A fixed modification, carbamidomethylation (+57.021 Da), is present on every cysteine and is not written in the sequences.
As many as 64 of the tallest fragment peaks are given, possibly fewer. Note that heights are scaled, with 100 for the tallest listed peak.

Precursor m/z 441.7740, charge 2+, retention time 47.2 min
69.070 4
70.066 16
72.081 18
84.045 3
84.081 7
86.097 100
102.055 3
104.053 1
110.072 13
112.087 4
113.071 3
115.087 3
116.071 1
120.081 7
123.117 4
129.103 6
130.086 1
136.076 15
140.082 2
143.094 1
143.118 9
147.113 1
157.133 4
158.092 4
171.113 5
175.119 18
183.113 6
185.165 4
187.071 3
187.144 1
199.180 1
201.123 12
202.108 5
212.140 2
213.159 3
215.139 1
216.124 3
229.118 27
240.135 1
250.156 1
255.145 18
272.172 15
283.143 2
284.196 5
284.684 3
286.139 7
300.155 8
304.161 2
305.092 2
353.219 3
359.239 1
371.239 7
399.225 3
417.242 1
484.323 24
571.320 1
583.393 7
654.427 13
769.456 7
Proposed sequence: IDAVLVPR, 65%; LDAVLVPR, 35%
The I/L forms fit the peaks equally well.
Measured neutral mass: 881.533 Da
Assigned peaks, assuming the first:
* 175.119 = y1
* 272.172 = y2
* 371.239 = y3
* 484.323 = y4
* 583.393 = y5
* 654.427 = y6
* 769.456 = y7
* 229.118 = b2
* 300.155 = b3
* 399.225 = b4
* 158.092 = y1-NH3
* 255.145 = y2-NH3
* 201.123 = a2
* 143.118 = int AV-CO
* 171.113 = int AV
* 185.165 = int VL-CO
* 187.071 = int DA
* 213.159 = int VL
* 284.196 = int AVL
* 286.139 = int DAV
* 70.066 = P immonium
* 72.081 = V immonium
* 86.097 = L/I immonium
* 112.087 = R-NH3 immonium

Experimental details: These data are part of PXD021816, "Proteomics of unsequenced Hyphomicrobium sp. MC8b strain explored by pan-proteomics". Source species: Hyphomicrobium sp. MC8b. The protein sample was treated with trypsin for digestion. The instrument was Q Exactive HF.